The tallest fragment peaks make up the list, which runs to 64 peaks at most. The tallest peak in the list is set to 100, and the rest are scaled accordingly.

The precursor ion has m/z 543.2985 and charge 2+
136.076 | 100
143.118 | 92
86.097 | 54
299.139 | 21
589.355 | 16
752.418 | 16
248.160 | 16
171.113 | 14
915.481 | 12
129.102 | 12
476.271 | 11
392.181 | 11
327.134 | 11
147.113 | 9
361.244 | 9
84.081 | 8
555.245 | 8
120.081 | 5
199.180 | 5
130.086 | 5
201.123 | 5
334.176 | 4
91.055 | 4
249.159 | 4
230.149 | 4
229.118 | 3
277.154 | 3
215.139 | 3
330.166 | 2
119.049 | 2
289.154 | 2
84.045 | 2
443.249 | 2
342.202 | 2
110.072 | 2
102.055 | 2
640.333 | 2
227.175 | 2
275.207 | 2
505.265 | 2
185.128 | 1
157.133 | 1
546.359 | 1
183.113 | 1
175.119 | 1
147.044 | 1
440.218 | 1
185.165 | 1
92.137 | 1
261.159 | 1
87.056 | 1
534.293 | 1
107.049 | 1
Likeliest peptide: GIYYLDITK (confident)
Modifications: none; Calculated monoisotopic mass: 1084.5805 Da; Intensity explained: 92%; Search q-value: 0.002; Taxon: Roseburia intestinalis
Peak identities: 84.081 -> immonium K-NH3, 86.097 -> immonium L/I, 129.102 -> y1-H2O+, 130.086 -> y1-NH3+, 136.076 -> immonium Y, 143.118 -> a2+, 147.113 -> y1+, 171.113 -> b2+, 201.123 -> internal-LD-CO, 215.139 -> internal-IT, 229.118 -> internal-LD, 230.149 -> y2-H2O+, 248.160 -> y2+, 249.159 -> internal-IY-CO, 277.154 -> internal-IY, 299.139 -> internal-YY-CO, 327.134 -> internal-YY, 330.166 -> internal-DIT, 334.176 -> b3+, 342.202 -> internal-LDI, 361.244 -> y3+, 392.181 -> internal-YLD, 440.218 -> internal-IYY, 443.249 -> internal-LDIT, 476.271 -> y4+, 505.265 -> internal-YLDI, 534.293 -> precursor-H2O++, 555.245 -> internal-YYLD, 589.355 -> y5+, 752.418 -> y6+, 915.481 -> y7+

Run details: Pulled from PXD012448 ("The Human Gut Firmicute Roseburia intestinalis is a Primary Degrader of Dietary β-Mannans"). Sample source (organism): Roseburia intestinalis L1-82. The sample: strain: L1-82; genome: PRJNA30005; medium: YCFA with 0.5% acetylated galactoglucomannan; time: mid-exponential phase. Cleaved with trypsin. Run on Q Exactive, fragmented with HCD.